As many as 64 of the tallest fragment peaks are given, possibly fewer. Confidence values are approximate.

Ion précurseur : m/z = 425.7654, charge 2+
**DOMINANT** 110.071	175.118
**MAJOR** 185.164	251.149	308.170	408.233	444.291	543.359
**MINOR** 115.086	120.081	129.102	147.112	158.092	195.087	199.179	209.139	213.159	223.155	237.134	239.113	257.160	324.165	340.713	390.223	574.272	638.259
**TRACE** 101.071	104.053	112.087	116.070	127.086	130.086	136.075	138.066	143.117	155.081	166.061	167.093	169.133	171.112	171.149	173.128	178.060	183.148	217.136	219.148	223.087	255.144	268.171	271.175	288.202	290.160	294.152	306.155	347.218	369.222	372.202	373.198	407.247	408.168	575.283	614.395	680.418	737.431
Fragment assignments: 175.118 -> y1 +R, 444.291 -> y4 +GIV, 543.359 -> y5 +V, 680.418 -> y6 +H, 340.713 -> y6^2, 369.222 -> y7^2 +G, 171.112 -> b2 +LG, 308.170 -> b3 +H, 158.092 -> y1-NH3, 257.160 -> y2-NH3, 290.160 -> b3-H2O, 143.117 -> a2, 167.093 -> internal GH-CO, 185.164 -> internal IV-CO, 195.087 -> internal GH, 209.139 -> internal HV-CO, 213.159 -> internal IV, 237.134 -> internal HV, 110.071 -> imm H, 112.087 -> imm R-NH3
Interpretation: LGHVGIVR, probability 98%
Modifications: none; Chemical formula: C38H67N13O9; Monoisotopic mass: 849.5185 Da; Explained intensity: 60%; Bond coverage: 5 of 7; From protein: ANK_REP_REGION domain-containing protein (PCOR1329_LOCUS51425, A0ABN9UT47); Residues: 200-207; Observed mass: 849.516 Da; Order taken from the database: G5-V7

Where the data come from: Organism of origin: Prorocentrum donghaiense. Metaproteomic comparison of field-collected cells of the bloom-forming marine dinoflagellate Prorocentrum donghaiense at non-bloom, mid-bloom and late-bloom stages, asking how high biomass growth is sustained under low CO2 and inorganic nutrients. The deposited runs appear to be high-pH fractions of peptide samples. The sample: material: cells (field phytoplankton); setting: coastal sea, dinoflagellate bloom area; extract: tryptic peptides, high-pH reversed-phase fraction. Proteolysis was carried out with trypsin. Data were collected with HCD fragmentation on Q Exactive HF.